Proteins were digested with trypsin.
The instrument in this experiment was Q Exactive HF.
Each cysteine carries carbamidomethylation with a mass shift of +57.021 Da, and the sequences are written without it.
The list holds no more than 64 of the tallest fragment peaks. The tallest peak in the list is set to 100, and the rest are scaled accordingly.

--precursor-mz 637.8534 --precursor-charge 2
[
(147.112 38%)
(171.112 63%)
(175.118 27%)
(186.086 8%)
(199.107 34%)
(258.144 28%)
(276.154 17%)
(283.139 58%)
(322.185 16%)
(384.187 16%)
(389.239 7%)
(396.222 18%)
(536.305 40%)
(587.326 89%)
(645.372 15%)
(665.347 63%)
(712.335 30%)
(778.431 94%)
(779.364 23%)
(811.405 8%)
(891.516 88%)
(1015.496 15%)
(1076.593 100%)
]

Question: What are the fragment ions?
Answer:
m/z 147.112: y1 +K
m/z 276.154: y2 +E
m/z 389.239: y3 +L
m/z 536.305: y4 +F
m/z 665.347: y5 +E
m/z 778.431: y6 +L
m/z 891.516: y7 +L
m/z 1076.593: y9 +GQ
m/z 587.326: y10^2 +P
m/z 199.107: b2 +TP
m/z 384.187: b4 +GQ
m/z 258.144: y2-H2O
m/z 171.112: a2
m/z 186.086: internal-GQ
m/z 283.139: internal-PGQ
m/z 396.222: internal-PGQL

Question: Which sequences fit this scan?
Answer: TPGQLLEFLEK (99%)

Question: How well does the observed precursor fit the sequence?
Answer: The computed m/z is 637.8532; the error is therefore +0.3 ppm.

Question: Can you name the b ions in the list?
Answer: b2 and b4.

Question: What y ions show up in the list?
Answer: y1, y2, y3, y4, y5, y6, y7, y9 and y10.